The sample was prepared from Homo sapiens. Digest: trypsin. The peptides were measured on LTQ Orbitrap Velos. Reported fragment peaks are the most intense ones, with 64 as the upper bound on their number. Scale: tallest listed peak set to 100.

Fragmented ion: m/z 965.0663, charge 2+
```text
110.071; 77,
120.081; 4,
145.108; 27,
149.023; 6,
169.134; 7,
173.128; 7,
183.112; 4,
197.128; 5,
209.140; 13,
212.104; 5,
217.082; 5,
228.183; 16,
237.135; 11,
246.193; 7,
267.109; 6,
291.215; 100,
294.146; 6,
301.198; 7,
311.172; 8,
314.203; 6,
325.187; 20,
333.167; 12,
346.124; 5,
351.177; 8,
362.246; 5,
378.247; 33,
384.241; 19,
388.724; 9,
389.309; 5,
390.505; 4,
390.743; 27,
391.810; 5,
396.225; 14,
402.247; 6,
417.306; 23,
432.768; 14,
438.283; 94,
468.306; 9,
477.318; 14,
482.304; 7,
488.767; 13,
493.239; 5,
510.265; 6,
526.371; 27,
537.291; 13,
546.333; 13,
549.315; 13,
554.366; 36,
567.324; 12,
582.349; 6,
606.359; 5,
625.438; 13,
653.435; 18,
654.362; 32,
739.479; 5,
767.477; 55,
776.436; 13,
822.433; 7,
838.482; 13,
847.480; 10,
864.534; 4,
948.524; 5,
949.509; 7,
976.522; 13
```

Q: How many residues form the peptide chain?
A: Residues: 13.

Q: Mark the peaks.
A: y1 291.215, y2 438.283, y3 567.324, y4 654.362, y6 838.482, b1 417.306, b2 554.366, b3 653.435, b4 767.477, b5 864.534, b6^2 482.304, b7^2 546.333, y3-H2O 549.315, y7-H2O 948.524, y7-NH3 949.509, a1 389.309, a2 526.371, a3 625.438, a4 739.479, PV-CO internal 169.134, PV internal 197.128, HV-CO internal 209.140, NP internal 212.104, SE internal 217.082, HV internal 237.135, VNP internal 311.172, PVQ internal 325.187, HVN internal 351.177, PVQA internal 396.225, imm(H) 110.071, imm(F) 120.081, intact tag 145.108

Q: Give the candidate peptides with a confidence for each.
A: [iTRAQ4plex]-K[iTRAQ4plex]HVNPVQALSEFK[iTRAQ4plex]
Certainty: 99%
Other possibilities: n/a

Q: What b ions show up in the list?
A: b1, b2, b3, b4, b5, b6 and b7.

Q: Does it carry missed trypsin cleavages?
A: 1: after K1.